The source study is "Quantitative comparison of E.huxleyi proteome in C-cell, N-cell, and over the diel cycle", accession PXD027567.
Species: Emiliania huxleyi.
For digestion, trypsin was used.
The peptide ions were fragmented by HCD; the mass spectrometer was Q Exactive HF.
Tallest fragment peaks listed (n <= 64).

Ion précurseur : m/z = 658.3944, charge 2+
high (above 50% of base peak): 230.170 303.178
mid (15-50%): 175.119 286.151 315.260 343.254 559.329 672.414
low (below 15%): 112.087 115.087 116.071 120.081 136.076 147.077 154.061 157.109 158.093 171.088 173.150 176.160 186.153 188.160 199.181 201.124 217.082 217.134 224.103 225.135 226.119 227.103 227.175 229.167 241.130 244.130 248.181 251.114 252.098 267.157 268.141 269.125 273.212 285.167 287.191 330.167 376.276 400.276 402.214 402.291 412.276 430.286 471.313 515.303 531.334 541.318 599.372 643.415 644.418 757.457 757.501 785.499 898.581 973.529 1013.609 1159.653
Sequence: (tmt)-LSELLLDQR [0.99]
Modified residues: a TMT 6/10/11-plex tag on the N-terminus
Formula: C55[13C]4H103N14[15N]O18
Calculated monoisotopic mass: 1314.7710 Da
Precursor mass error: +2.5 ppm
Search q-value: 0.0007
Observed mass: 1314.774 Da
Residues the ladder does not order: none
Ions assigned:
- 303.18: y(2)
- 230.17: intact tag
- 175.12: y(1)
- 559.33: b(3)
- 286.15: y(2)-NH3
- 672.41: b(4)
- 343.25: b(1)
- 315.26: a(1)
- 785.50: b(5)
- 158.09: y(1)-NH3
- 1013.61: b(7)
- 285.17: y(2)-H2O
- 430.29: b(2)
- 157.11: y(1)-H2O
- 531.33: a(3)
- 112.09: imm. R-NH3
- 644.42: a(4)
- 330.17: int SEL
- 217.08: int SE
- 402.29: a(2)
- 973.53: y(8)
- 199.18: int LL-CO
- 227.18: int LL
- 541.32: b(3)-H2O
- 898.58: b(6)
- 757.50: a(5)
- 757.46: y(6)
- 412.28: b(2)-H2O